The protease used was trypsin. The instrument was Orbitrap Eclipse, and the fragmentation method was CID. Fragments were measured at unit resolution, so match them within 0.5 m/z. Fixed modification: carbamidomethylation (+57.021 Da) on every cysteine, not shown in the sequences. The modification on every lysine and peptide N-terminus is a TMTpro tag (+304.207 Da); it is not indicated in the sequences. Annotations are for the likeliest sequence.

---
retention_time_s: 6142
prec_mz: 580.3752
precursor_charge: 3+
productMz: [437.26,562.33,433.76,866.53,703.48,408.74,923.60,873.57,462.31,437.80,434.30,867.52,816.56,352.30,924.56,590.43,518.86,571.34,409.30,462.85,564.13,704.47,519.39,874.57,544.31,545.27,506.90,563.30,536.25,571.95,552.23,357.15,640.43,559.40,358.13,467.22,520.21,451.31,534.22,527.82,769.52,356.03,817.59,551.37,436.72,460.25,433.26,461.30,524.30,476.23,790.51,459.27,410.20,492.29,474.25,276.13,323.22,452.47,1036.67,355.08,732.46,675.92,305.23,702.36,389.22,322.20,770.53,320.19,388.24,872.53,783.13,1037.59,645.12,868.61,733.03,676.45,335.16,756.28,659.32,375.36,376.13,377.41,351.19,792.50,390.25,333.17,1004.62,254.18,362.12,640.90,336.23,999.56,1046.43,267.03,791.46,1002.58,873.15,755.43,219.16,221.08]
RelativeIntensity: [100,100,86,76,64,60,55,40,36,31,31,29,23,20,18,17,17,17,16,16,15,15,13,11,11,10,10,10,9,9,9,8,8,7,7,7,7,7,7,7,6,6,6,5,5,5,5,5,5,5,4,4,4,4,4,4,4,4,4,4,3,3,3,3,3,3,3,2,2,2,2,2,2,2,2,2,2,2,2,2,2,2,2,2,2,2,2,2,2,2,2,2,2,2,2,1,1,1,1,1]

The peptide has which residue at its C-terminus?
Arginine, written R.

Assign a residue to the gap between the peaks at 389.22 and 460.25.
Gap: 71.03 | Match: alanine (A) | Residue mass: 71.04

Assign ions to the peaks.
y2+ +TR 276.13, y3+ +L 389.22, y4+ +A 460.25, y5+ +V 559.40, y7+ +PL 769.52, y8+ +P 866.53, y8++ 433.76, y9+ +G 923.60, y9++ 462.31, y10+ +L 1036.67, y10++ 518.86, b3+ +TAL 590.43, b4+ +L 703.48, b4++ 352.30, b5+ +L 816.56, b6+ +G 873.57, b6++ 437.26, b10++ 640.43, b11++ +A 675.92, b12++ +L 732.46, b13++ +T 783.13, b2-H2O+ 459.27, a3+ 562.33, b4+ 13C 704.47, y7+ 13C 770.53, b5+ 13C 817.59, y8+ 13C 867.52, b6+ 13C 874.57, y9+ 13C 924.56, y10+ 13C 1037.59

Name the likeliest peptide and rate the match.
1) TALLLGPPLVALTR (very strong)

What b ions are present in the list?
b3, b4, b5, b6, b10, b11, b12 and b13.